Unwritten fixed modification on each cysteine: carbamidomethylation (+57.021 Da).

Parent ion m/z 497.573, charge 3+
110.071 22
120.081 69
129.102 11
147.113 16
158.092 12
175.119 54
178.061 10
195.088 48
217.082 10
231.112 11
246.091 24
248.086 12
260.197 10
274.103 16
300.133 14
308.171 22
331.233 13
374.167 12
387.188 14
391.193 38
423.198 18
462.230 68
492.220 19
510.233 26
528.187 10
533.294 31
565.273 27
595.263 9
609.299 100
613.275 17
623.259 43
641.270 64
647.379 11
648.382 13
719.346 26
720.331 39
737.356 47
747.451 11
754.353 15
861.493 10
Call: GHIDSMIQFASER
Probability correct: 99%
Monoisotopic mass: 1489.6984 Da
Explained intensity: 74%
Bonds covered: 10 of 12
Precursor neutral mass: 1489.697 Da
Order not shown by the fragments: G1-H2, S11-E12
Peaks accounted for:
  110.071 immonium H
  120.081 immonium F
  158.092 y1-NH3
  175.119 y1
  195.088 b2
  217.082 int(SE)
  308.171 b3
  374.167 y3-NH3
  391.193 y3
  423.198 b4
  462.230 y4
  492.220 b5-H2O
  510.233 b5
  609.299 y5
  613.275 a6
  623.259 b6-H2O
  641.270 b6
  719.346 y6-H2O
  720.331 y6-NH3
  737.356 y6
  754.353 b7

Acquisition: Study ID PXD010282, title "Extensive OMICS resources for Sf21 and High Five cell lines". Species in the dataset: Spodoptera frugiperda and Trichoplusia ni. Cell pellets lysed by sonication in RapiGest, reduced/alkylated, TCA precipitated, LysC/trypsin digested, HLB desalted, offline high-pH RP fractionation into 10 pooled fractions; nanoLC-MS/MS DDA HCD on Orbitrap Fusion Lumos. Experimental condition: strain: Sf21; material: cells; extract: tryptic peptides, high pH reversed-phase prefractionated; method: MaxQuant Andromeda peak list, HCD FTMS. Enzyme: trypsin. Fragments with a clear isotope pattern were recalculated as singly charged ions.